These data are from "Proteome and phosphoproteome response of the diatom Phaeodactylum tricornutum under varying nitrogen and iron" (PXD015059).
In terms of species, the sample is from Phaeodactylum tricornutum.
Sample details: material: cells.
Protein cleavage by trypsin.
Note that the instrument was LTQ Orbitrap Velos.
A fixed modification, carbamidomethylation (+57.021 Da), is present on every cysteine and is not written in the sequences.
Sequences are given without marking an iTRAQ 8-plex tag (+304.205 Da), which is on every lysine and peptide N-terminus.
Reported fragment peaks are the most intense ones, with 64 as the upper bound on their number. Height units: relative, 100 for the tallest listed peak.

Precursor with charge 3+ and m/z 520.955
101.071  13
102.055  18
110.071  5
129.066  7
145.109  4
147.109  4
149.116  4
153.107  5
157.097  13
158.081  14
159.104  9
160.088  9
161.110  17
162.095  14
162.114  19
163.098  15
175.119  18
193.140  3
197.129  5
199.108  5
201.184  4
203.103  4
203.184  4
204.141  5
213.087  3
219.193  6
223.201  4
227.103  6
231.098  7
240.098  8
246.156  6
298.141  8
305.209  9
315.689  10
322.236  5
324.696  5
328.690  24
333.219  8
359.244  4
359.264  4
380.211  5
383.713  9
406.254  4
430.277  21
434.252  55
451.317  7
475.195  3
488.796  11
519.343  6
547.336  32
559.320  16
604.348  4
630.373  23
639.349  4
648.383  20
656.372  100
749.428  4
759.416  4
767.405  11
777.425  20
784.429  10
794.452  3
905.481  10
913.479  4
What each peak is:
101.07	imm. Q
102.06	imm. E
175.12	y1
199.11	int PE-CO
203.10	int TE-CO
213.09	int TE-H2O
227.10	int PE
231.10	int TE
246.16	y2
298.14	int PEA
328.69	y6++
359.24	y3
383.71	y7-H2O++
406.25	a1
430.28	y4
434.25	b1
519.34	a2
547.34	b2
559.32	y5
630.37	b3-H2O
639.35	y6-NH3
648.38	b3
656.37	y6
759.42	b4-H2O
767.41	y7-NH3
777.43	b4
784.43	y7
905.48	b5
913.48	y8
Candidates:
* ELTEQPEAIAR [confident]
PTMs: only the fixed ones | Monoisotopic mass: 1559.8462 Da | Bonds covered: 10 of 10 | From protein: Glutamine--fructose-6-phosphate aminotransferase [isomerizing] (GFA1, B7G6T5) | Protein's organism: Phaeodactylum tricornutum